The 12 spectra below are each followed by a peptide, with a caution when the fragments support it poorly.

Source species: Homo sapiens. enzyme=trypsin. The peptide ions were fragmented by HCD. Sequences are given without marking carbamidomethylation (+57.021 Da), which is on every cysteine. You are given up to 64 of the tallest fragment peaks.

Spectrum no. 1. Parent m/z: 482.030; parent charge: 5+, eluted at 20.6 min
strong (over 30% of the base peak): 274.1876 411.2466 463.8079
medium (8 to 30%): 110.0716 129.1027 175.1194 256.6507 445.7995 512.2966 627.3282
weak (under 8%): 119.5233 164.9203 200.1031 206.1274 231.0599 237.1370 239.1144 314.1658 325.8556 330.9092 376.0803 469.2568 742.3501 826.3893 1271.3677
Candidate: RVPRPPEREDSDNDDDTHVR with an M+1 precursor
Probability: 90%
Identified fragments: 274.19 [y2]; 411.25 [y3]; 110.07 [imm(H)]; 175.12 [y1]; 512.30 [y4]; 627.33 [y5]; 256.65 [y4++]; 239.11 [internal TH]; 231.06 [internal DD]; 742.35 [y6]; 206.13 [y3++]; 314.17 [y5++]; 237.14 [internal HV]

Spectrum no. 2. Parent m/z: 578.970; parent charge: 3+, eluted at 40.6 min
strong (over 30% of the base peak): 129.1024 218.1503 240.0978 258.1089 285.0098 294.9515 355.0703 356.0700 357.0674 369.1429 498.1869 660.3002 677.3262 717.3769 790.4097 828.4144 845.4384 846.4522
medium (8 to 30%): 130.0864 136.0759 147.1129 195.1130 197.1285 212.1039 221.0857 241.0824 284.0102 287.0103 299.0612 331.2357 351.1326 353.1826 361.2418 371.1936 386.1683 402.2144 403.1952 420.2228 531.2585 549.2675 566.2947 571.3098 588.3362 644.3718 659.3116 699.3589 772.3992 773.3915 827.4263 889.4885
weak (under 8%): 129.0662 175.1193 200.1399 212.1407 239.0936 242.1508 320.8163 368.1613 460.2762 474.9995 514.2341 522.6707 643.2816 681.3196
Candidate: KYQEQLVQEQELAK with an M+1 precursor
Probability: 90%
Identified fragments: 790.41 [b6]; 828.41 [y7-NH3]; 845.44 [y7]; 258.11 [internal QE]; 677.33 [b5]; 129.10 [y1-H2O]; 717.38 [y6]; 240.10 [internal QE-H2O]; 218.15 [y2]; 660.30 [b5-NH3]; 147.11 [y1]; 773.39 [b6-NH3]; 827.43 [y7-H2O]; 659.31 [b5-H2O]; 772.40 [b6-H2O]; 588.34 [y5]; 531.26 [b4-H2O]; 371.19 [internal EQL]; 136.08 [imm(Y)]; 331.24 [y3]; 420.22 [b3]; 130.09 [y1-NH3]; 403.20 [b3-NH3]; 549.27 [b4]; 353.18 [internal EQL-H2O]; 386.17 [internal QEQ]; 402.21 [b3-H2O]; 571.31 [y5-NH3]; 242.15 [internal QL]; 460.28 [y4]; 200.14 [y2-H2O]

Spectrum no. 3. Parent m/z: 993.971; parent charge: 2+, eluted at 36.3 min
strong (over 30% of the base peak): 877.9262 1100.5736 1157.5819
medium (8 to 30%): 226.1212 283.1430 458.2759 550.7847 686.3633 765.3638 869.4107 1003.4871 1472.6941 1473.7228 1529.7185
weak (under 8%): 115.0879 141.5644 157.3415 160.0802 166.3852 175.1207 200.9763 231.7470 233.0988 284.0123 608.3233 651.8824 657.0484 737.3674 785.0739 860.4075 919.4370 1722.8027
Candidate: MTPQGPSMGPPGYGGNPSVR
Probability: 90%
Identified fragments: 877.93 [y18++]; 1157.58 [y12]; 1100.57 [y11]; 226.12 [internal PQ]; 458.28 [y4]; 283.14 [internal PQG]; 686.36 [y7]; 1529.72 [y16]; 765.36 [y16++]; 1003.49 [y10]; 1472.69 [y15]; 550.78 [y11++]; 869.41 [y18-NH3++]; 175.12 [y1]; 233.10 [b2]; 919.44 [y19-H2O++]

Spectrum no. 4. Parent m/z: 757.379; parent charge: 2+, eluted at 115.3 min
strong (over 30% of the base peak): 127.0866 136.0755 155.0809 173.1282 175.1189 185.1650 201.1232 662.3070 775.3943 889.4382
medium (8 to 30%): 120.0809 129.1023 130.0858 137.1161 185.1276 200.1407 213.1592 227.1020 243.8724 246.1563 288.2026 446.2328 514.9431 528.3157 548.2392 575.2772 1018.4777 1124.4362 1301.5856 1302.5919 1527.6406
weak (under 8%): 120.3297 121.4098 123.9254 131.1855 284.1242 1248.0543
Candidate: IVGPEENLSQ[Deamidated]AEAR
Probability: 99%
Identified fragments: 173.13 [internal LS-CO]; 185.17 [a2]; 662.31 [y6]; 127.09 [internal GP-CO]; 175.12 [y1]; 775.39 [y7]; 201.12 [internal LS]; 155.08 [internal GP]; 889.44 [y8]; 1302.59 [y12 isotope]; 1301.59 [y12]; 213.16 [b2]; 227.10 [internal PE]; 246.16 [y2]; 446.23 [y4]; 1018.48 [y9]; 575.28 [y5]; 284.12 [internal GPE]

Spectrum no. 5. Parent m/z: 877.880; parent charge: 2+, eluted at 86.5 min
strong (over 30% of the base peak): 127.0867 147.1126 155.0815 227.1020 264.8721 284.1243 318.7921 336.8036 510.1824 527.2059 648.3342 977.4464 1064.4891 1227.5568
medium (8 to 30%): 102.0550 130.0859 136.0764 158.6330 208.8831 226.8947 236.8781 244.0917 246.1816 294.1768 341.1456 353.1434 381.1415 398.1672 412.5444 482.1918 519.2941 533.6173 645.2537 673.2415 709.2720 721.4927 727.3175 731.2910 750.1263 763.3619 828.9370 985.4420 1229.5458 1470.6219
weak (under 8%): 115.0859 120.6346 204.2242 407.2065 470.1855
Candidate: GPENEYSVDDECLVK with an M+1 precursor
Probability: 90%
Identified fragments: 1064.49 [y9]; 1227.56 [y10]; 155.08 [b2]; 127.09 [a2]; 510.18 [b5-NH3]; 977.45 [y8]; 227.10 [internal PE]; 284.12 [b3]; 147.11 [y1]; 648.33 [y5]; 527.21 [b5]; 381.14 [b4-NH3]; 519.29 [y4]; 341.15 [internal PEN]; 244.09 [internal EN]; 398.17 [b4]; 1470.62 [y12]; 763.36 [y6]; 246.18 [y2]; 727.32 [y12-NH3++]; 102.06 [imm(E)]; 130.09 [y1-NH3]; 673.24 [b6-NH3]; 136.08 [imm(Y)]; 470.19 [internal PENE]

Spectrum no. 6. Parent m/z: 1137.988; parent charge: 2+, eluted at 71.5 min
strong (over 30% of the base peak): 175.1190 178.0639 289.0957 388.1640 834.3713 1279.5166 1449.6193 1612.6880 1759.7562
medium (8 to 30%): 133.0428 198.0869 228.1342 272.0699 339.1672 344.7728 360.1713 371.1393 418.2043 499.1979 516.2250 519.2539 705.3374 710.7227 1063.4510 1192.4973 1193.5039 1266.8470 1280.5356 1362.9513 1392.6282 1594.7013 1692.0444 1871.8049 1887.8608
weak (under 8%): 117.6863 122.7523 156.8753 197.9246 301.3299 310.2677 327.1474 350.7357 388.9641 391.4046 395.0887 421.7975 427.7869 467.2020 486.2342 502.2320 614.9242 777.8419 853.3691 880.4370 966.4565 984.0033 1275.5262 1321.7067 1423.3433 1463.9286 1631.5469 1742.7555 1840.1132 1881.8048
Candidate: CQVQFYGLSENDEWTQDR
Probability: 99%
Identified fragments: 289.10 [b2]; 388.16 [b3]; 1279.52 [y10]; 1449.62 [y12]; 1612.69 [y13]; 1759.76 [y14]; 834.37 [y6]; 175.12 [y1]; 272.07 [b2-NH3]; 516.23 [b4]; 228.13 [internal QV]; 519.25 [y4]; 1392.63 [y11]; 705.34 [y5]; 1193.50 [y9 isotope]; 1192.50 [y9]; 133.04 [a1]; 418.20 [y3]; 371.14 [b3-NH3]; 1063.45 [y8]; 360.17 [a3]; 499.20 [b4-NH3]; 1594.70 [y13-H2O]; 1742.76 [y14-NH3]; 502.23 [y4-NH3]

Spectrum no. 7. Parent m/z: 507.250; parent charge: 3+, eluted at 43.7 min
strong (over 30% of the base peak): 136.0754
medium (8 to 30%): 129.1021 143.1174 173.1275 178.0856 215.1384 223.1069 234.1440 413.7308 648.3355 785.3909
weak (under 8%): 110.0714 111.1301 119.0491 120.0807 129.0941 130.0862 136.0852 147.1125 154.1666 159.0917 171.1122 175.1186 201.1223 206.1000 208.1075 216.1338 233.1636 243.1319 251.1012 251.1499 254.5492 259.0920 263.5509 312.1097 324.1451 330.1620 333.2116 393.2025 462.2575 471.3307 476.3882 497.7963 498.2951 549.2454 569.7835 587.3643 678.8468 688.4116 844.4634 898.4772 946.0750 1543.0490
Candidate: YSLEQ[Deamidated]IHWEVSK
Probability: 98%
Identified fragments: 136.08 [imm(Y)]; 223.11 [a2]; 173.13 [internal SL-CO]; 129.10 [y1-H2O]; 648.34 [y5]; 785.39 [y6]; 215.14 [internal LE-CO]; 234.14 [y2]; 110.07 [imm(H)]; 147.11 [y1]; 130.09 [y1-NH3]; 201.12 [internal SL]; 333.21 [y3]; 243.13 [internal LE]; 898.48 [y7]; 251.10 [b2]; 393.20 [y6++]; 569.78 [y9-H2O++]; 216.13 [y2-H2O]; 324.15 [internal HW]; 462.26 [y4]; 678.85 [y11++]; 259.09 [internal EQ[Deamidated]]; 159.09 [imm(W)]; 251.15 [internal IH]

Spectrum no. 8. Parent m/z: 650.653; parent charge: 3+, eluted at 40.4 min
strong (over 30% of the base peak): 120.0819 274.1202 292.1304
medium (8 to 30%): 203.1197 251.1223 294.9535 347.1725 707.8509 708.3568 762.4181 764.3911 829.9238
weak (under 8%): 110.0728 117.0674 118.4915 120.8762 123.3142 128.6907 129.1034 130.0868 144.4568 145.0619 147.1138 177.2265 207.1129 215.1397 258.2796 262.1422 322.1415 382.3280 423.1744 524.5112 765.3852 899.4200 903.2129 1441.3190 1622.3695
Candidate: GSFMLGLETHDRKSEDK
Probability: 90%
Identified fragments: 120.08 [imm(F)]; 274.12 [b3-H2O]; 292.13 [b3]; 764.39 [y13++]; 708.36 [y12++ isotope]; 762.42 [y6]; 707.85 [y12++]; 829.92 [y14++]; 423.17 [b4]; 129.10 [y1-H2O]; 262.14 [y2]; 145.06 [b2]; 117.07 [a2]; 147.11 [y1]; 110.07 [imm(H)]; 130.09 [y1-NH3]

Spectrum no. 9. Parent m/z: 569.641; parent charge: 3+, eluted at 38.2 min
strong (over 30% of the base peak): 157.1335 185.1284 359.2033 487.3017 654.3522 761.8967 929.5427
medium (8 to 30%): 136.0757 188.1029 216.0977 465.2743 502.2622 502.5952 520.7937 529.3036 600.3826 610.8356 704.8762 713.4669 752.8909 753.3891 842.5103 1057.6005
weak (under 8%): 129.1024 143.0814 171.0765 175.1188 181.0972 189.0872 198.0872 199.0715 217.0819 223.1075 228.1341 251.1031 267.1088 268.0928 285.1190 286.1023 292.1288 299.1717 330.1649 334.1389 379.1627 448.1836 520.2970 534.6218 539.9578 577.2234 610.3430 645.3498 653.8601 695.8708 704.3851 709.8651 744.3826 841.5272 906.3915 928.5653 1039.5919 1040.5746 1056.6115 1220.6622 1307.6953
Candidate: ALNTSYQSQ[Deamidated]LIKPSR
Probability: 99%
Identified fragments: 157.13 [a2]; 359.20 [y3]; 761.90 [y13++]; 654.35 [y11++]; 487.30 [y4]; 185.13 [b2]; 929.54 [y8]; 704.88 [y12++]; 753.39 [y13-NH3++]; 610.84 [y10++]; 600.38 [y5]; 713.47 [y6]; 752.89 [y13-H2O++]; 216.10 [internal NT]; 1057.60 [y9]; 136.08 [imm(Y)]; 529.30 [y9++]; 842.51 [y7]; 465.27 [y8++]; 188.10 [internal NT-CO]; 520.79 [y9-NH3++]; 1220.66 [y10]; 520.30 [y9-H2O++]; 223.11 [internal SY-CO]; 292.13 [internal YQ]; 175.12 [y1]; 299.17 [b3]; 1307.70 [y11]; 171.08 [internal TS-H2O]; 198.09 [internal NT-H2O]; 228.13 [internal LN]; 695.87 [y12-H2O++]; 199.07 [internal SQ[Deamidated]-H2O]; 1040.57 [y9-NH3]; 379.16 [internal SYQ]; 645.35 [y11-H2O++]; 330.16 [internal SQ[Deamidated]L]; 217.08 [internal SQ[Deamidated]]; 251.10 [internal SY]; 189.09 [internal TS]; 1039.59 [y9-H2O]

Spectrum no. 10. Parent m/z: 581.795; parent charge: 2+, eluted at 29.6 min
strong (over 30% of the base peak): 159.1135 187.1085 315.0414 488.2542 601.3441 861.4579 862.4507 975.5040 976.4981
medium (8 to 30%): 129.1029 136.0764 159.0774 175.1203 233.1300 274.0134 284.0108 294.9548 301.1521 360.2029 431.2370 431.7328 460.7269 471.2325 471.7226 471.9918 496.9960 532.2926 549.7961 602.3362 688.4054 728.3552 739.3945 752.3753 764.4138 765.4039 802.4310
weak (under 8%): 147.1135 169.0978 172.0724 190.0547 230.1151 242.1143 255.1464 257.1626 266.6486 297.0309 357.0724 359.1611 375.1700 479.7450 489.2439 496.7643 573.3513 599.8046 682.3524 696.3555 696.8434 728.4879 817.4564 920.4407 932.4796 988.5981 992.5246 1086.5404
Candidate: SVN[Deamidated]PYLQGQR
Probability: 50%
Other contenders: SVNPYLQ[Deamidated]GQR [25%]; SVNPYLQGQR with an M+1 precursor [10%]
Identified fragments under the best match: 159.11 [a2]; 861.46 [y7]; 187.11 [b2]; 976.50 [y8]; 488.25 [y4]; 601.34 [y5]; 175.12 [y1]; 431.24 [y7++]; 360.20 [y3]; 764.41 [y6]; 136.08 [imm(Y)]; 471.23 [y4-NH3]; 169.10 [b2-H2O]

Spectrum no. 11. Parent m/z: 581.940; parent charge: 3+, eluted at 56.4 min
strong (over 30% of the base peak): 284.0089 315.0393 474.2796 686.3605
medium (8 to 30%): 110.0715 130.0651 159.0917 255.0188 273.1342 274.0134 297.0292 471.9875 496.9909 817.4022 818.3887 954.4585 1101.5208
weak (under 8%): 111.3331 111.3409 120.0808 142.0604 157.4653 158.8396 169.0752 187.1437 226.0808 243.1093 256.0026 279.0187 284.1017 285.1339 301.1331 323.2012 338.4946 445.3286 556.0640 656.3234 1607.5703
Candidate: NWN[Deamidated]QVFHMPDLWR
Probability: 60%
Other contenders: NWNQ[Deamidated]VFHMPDLWR [35%]
Identified fragments under the best match: 686.36 [y5]; 474.28 [y3]; 273.13 [a2]; 159.09 [imm(W)]; 817.40 [y6]; 110.07 [imm(H)]; 954.46 [y7]; 1101.52 [y8]; 284.10 [b2-NH3]; 656.32 [y10-NH3++]; 301.13 [b2]; 120.08 [imm(F)]

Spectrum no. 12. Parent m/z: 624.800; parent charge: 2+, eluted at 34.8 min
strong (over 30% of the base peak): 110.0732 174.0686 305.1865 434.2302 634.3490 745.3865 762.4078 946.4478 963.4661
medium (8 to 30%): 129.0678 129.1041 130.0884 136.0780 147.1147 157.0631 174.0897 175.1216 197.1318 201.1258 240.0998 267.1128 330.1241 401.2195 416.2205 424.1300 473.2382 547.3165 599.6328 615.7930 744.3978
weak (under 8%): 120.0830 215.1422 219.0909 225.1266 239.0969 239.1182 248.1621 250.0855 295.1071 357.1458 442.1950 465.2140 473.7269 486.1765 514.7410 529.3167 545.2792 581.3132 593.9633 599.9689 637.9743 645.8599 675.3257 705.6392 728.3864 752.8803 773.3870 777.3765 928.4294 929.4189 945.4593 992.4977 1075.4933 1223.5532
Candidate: [Carbamyl]-Q[Deamidated]QWQSIEGTK
Probability: 65%
Other contenders: [Carbamyl]-QQ[Deamidated]WQSIEGTK [30%]
Identified fragments under the best match: 634.35 [y6]; 305.19 [y3]; 434.23 [y4]; 762.41 [y7]; 745.39 [y7-NH3]; 129.10 [y1-H2O]; 147.11 [y1]; 615.79 [p-H2O++]; 547.32 [y5]; 130.09 [y1-NH3]; 744.40 [y7-H2O]; 416.22 [y4-H2O]; 248.16 [y2]